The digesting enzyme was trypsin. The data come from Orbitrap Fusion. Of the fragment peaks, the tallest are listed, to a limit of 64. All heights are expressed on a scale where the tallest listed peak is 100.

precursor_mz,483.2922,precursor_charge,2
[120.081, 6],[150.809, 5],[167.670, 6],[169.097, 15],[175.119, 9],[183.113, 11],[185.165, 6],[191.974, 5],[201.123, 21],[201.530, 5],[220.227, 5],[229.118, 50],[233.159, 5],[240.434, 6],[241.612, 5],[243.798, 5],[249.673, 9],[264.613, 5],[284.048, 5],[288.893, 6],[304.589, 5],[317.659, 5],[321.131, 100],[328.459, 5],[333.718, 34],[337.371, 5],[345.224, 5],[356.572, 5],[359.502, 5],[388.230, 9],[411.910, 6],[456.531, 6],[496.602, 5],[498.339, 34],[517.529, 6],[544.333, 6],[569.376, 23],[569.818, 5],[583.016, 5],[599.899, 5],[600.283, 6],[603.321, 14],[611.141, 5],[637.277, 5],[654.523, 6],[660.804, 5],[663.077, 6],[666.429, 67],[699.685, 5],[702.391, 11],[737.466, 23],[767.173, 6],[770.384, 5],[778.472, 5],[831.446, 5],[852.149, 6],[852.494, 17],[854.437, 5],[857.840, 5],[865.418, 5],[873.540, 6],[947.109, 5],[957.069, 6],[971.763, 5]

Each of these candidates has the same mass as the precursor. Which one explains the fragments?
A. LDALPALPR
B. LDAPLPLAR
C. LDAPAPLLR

Option C, LDAPAPLLR.

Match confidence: 99%
Assigned peaks: 169.097: AP internal; 175.119: y1; 201.123: a2; 229.118: b2; 249.673: y4²⁺; 333.718: y6²⁺; 498.339: y4; 569.376: y5; 666.429: y6; 737.466: y7; 852.494: y8